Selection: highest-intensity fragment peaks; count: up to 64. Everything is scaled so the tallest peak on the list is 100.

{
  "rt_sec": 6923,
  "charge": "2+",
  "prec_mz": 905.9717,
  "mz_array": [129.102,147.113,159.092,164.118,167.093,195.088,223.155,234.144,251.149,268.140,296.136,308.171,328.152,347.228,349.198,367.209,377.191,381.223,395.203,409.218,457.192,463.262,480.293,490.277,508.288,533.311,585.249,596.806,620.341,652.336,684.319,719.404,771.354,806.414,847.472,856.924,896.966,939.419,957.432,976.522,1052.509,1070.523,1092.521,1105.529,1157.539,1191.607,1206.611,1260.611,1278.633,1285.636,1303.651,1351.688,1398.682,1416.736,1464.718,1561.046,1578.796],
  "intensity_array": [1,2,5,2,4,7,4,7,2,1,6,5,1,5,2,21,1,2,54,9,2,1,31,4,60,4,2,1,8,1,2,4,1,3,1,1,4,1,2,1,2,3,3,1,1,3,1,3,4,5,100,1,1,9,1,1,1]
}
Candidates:
1. VTGHIPTEEQVSWLSK: very strong, 99%
PTMs: none | Explained intensity: 93% | Backbone bonds with an ion: 11 of 15 | Protein's organism: Homo sapiens | Order not shown by the fragments: V1-H4, T7-E8
Explained peaks:
m/z 129.102: y1-H2O
m/z 147.113: y1
m/z 159.092: W immonium
m/z 167.093: int GH-CO
m/z 195.088: int GH
m/z 223.155: int HI-CO
m/z 234.144: y2
m/z 251.149: int HI
m/z 296.136: int TGH
m/z 308.171: int GHI
m/z 328.152: int PTE
m/z 347.228: y3
m/z 367.209: a4
m/z 377.191: b4-H2O
m/z 395.203: b4
m/z 409.218: b8-H2O++
m/z 457.192: int PTEE
m/z 480.293: a5
m/z 490.277: b5-H2O
m/z 508.288: b5
m/z 533.311: y4
m/z 585.249: int PTEEQ
m/z 620.341: y5
m/z 652.336: y11++
m/z 684.319: int PTEEQV
m/z 719.404: y6
m/z 847.472: y7
m/z 896.966: parent-H2O++
m/z 976.522: y8
m/z 1092.521: b10
m/z 1191.607: b11
m/z 1206.611: y10
m/z 1260.611: b12-H2O
m/z 1278.633: b12
m/z 1285.636: y11-H2O
m/z 1303.651: y11
m/z 1416.736: y12
m/z 1464.718: b13

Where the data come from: Sample from Homo sapiens. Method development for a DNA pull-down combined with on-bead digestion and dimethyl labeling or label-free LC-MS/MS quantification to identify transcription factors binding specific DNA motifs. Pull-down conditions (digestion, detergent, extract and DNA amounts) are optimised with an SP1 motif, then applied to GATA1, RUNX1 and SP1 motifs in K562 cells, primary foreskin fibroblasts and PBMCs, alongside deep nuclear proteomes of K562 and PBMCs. Sample conditions: material: peripheral blood mononuclear cell nuclear extract; treatment: none (nuclear proteome); extract: nuclear extract, FASP digest; method: label-free, SAX fractionation; fraction: SAX pH 5. Fragmentation by HCD.